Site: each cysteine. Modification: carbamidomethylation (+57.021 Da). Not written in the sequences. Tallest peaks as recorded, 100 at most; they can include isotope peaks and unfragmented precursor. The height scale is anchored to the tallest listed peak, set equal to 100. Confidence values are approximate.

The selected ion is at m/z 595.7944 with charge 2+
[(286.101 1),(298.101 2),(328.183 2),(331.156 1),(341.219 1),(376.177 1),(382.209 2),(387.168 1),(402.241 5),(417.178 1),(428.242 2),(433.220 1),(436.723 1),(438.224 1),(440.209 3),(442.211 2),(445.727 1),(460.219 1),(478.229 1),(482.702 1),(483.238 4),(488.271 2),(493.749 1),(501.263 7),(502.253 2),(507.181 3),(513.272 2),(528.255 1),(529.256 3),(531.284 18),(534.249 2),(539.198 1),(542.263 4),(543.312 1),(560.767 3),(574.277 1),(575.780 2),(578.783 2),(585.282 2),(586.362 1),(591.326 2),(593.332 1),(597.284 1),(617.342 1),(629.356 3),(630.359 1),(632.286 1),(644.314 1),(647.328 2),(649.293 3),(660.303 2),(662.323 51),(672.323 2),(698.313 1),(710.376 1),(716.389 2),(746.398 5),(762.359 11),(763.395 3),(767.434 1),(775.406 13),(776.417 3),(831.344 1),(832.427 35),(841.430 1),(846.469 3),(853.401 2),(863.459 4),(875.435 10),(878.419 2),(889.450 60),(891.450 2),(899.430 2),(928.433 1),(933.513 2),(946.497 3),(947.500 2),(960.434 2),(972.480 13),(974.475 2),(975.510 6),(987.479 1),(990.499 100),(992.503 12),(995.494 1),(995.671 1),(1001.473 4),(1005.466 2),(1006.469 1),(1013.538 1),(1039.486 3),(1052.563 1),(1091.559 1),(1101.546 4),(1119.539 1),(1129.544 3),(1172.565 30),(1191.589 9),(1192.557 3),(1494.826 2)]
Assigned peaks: y3 +NLR = 402.241; y4 +E = 531.284; y5 +M = 662.323; y6 +L = 775.406; y7 +G = 832.427; y8 +G = 889.450; y9 +T = 990.499; y10 +E = 1119.539; b6 = 529.256; b7 +M = 660.303; y4-H2O = 513.272; y5-H2O = 644.314; y9-H2O = 972.480; a6 = 501.263
Best match: AETGGLMENLR
Assignment confidence: 0.99
Modified residues: none
Monoisotopic mass: 1189.5761 Da
Precursor error: -1.6 ppm
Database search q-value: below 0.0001
From protein: Peptidase M16 C-terminal domain-containing protein (PDIGIT_LOCUS14768, A0A9W4XRH9)
Position in protein: 298-308
Observed mass: 1189.574 Da

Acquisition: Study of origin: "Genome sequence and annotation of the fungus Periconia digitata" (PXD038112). Biological source: Periconia digitata. Recorded for this sample: strain: Y3 (CNCM I-4278); material: mycelium. The digesting enzyme was trypsin. The data come from timsTOF Pro.